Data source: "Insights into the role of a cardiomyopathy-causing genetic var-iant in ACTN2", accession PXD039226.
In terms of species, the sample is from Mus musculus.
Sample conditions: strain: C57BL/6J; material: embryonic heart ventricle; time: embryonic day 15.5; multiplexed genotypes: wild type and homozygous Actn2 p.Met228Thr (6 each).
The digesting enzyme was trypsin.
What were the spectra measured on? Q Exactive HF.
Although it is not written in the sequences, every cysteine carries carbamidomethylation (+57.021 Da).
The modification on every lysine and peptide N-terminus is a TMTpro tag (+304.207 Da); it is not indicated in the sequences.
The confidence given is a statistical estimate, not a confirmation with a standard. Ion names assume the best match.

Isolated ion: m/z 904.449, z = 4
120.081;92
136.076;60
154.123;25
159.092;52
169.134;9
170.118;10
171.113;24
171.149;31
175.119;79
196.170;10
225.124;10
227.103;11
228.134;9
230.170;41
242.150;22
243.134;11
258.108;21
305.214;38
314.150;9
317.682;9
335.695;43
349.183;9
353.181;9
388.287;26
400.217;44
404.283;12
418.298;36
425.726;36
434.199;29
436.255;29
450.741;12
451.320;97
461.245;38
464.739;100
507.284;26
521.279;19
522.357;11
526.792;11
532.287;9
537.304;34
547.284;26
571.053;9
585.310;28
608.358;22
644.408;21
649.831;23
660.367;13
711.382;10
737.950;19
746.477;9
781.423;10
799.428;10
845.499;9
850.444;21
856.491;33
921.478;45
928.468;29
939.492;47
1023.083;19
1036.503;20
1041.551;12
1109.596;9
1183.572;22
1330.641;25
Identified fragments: [(120.081, "immonium F"), (159.092, "immonium W"), (175.119, "y(1)"), (242.150, "internal-AIG"), (305.214, "whole tag"), (434.199, "y(4)"), (436.255, "b(1)"), (461.245, "y(8)++"), (537.304, "b(2)"), (547.284, "y(5)"), (660.367, "y(6)"), (781.423, "b(4)"), (850.444, "b(5)-H2O"), (921.478, "y(8)"), (939.492, "b(6)"), (1036.503, "y(9)"), (1109.596, "b(8)"), (1183.572, "y(10)"), (1330.641, "y(11)")]
ID: MTPFSAIGLELWSMTSDIFFDNFIISGDR 0.90
Calculated mass: 3613.7798 Da | Share of listed intensity explained: 38% | Bond coverage: 13 of 28 | From protein: Calnexin (Canx, P35564) | Species: Mus musculus | Observed mass: 3613.767 Da